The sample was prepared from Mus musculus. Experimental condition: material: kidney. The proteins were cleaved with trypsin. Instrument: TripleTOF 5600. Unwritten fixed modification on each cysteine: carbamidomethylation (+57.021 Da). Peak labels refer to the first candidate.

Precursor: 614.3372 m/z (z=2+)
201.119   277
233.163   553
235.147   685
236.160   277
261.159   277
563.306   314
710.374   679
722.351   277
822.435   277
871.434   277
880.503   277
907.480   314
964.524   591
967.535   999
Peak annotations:
563.306  y_5
710.374  y_6 +F
880.503  y_8 +GI
967.535  y_9 +S
261.159  b_2 +FL
233.163  a_2
Proposed sequence: FLSGIFSSTLR [90%]
PTMs: none; Molecular formula: C57H90N14O16; Monoisotopic mass: 1226.6659 Da; Matched intensity: 51%; Backbone bonds with an ion: 4 of 10; Protein match: Solute carrier family 22 member 19 (Slc22a19, Q8VCA0); Residues: 204-214; Species: Mus musculus